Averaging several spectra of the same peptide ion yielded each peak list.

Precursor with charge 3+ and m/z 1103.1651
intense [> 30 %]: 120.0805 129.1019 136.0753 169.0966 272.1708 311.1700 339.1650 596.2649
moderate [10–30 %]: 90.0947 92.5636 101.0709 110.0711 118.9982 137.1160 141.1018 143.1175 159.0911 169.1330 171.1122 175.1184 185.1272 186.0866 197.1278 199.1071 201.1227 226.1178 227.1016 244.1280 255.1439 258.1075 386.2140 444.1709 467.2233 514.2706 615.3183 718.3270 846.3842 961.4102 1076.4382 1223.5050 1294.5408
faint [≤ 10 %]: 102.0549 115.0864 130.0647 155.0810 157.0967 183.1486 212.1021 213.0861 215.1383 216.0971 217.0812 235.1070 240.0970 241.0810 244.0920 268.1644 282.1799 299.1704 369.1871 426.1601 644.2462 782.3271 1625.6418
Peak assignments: {"imm(F)": 120.0805, "internal GV-CO": 129.1019, "a(4)": 311.1700, "b(4)": 339.1650, "y(2)": 272.1708, "b(6)": 596.2649, "imm(Q)": 101.0709, "internal QE": 258.1075, "y(8)": 846.3842, "y(10)": 1076.4382, "y(9)": 961.4102, "b(5)": 467.2233, "y(7)": 718.3270, "y(1)": 175.1184, "internal LA": 185.1272, "y(5)": 514.2706, "y(11)": 1223.5050, "y(6)": 615.3183, "y(3)": 386.2140, "y(2)-NH3": 255.1439, "internal AN": 186.0866, "internal DK": 244.1280, "internal LS": 201.1227, "y(12)": 1294.5408, "internal QEAD": 444.1709, "internal DQ-CO": 216.0971, "internal SE": 217.0812, "b(8)": 782.3271, "imm(E)": 102.0549, "a(3)": 212.1021, "y(15)": 1625.6418, "internal DQ": 244.0920, "b(3)": 240.0970, "internal GV": 157.0967, "a(2)": 155.0810, "internal LAN": 299.1704, "y(3)-NH3": 369.1871}
Suggested sequence: E[Glu->pyro-Glu]AGVQEADFLANVDKLSEDAFDDQCTGANPR
Est. probability: 0.99
Modifications: cyclisation to pyroglutamate on E1; Explained intensity: 68%; Cleavages seen: 17 of 30; Protein: Bifunctional aldehyde-alcohol dehydrogenase AdhE (adhE, P0A9Q7); Position in protein: 817-847

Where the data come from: The sample under study is from Escherichia coli. Fragmentation type: HCD.